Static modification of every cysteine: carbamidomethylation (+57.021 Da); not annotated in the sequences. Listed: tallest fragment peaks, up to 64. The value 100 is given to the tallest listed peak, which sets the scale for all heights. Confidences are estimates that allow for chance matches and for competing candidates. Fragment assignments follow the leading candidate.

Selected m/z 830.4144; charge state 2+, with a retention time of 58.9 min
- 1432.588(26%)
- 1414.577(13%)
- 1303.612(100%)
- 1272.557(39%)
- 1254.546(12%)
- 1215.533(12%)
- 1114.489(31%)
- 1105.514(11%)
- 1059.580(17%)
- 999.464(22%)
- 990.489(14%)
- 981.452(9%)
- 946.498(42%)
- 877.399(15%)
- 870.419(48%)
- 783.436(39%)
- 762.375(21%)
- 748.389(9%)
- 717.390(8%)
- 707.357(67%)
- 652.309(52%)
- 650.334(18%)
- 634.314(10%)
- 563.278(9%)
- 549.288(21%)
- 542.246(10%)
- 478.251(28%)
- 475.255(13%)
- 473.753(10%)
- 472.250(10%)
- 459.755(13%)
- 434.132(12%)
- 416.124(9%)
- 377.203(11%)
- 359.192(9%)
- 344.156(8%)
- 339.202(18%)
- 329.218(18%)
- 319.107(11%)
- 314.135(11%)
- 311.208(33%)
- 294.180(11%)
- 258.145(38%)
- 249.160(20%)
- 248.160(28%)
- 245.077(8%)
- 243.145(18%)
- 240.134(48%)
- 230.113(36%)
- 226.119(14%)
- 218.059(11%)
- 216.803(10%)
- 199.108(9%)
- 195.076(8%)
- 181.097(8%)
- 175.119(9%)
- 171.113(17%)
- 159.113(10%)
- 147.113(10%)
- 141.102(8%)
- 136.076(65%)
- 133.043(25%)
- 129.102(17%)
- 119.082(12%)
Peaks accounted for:
175.119  y1
563.278  y5
634.314  y6
762.375  y7
877.399  y8
990.489  y9
1105.514  y10
1303.612  y12
652.309  y12++
171.113  b2
258.145  b3
240.134  b3-H2O
339.202  b4-H2O
314.135  int. PTD
542.246  int. PTDLD
Possible identities: {"LGSVPTDLDQATGTER": 0.99}
Modifications: none
Chemical formula: C68H114N20O28
Calculated mass: 1658.8111 Da
Precursor mass error: +1.9 ppm
Explained intensity: 29%
Bonds covered: 10 of 15
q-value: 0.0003
Protein: Cytochrome c oxidase, subunit Vb/COX4 (A0A0F7SPJ0)
Neutral mass: 1658.814 Da
Residues whose order the peaks leave open: L1-G2, P5-T6, T12-E15
Another precursor seems to contribute: TQNKPTIYICGTDEYGTATETK (3+), giving y1 147.113, b2 230.113, y2 248.160, b3 344.156, y3 377.203, b4 472.250, y4 478.251, y5 549.288, y6 650.334, y7 707.357, b7 783.436, y8 870.419, b8 946.498, y9 999.464, b9 1059.580, y10 1114.489, y11 1215.533, y12 1272.557, y13 1432.588

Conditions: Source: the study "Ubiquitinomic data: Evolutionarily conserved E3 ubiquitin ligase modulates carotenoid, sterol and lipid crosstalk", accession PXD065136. Sample species: Phaffia rhodozyma. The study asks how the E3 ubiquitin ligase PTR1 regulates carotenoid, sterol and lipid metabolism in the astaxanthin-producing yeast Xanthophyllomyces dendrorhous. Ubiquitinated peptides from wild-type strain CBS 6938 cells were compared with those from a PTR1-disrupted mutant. Experimental condition: strain: CBS 6938; material: cells; time: 12 h culture; extract: K-ε-GG ubiquitin remnant peptide enrichment. Protein digestion was performed with trypsin. Spectra from Q Exactive HF-X, fragmentation method HCD.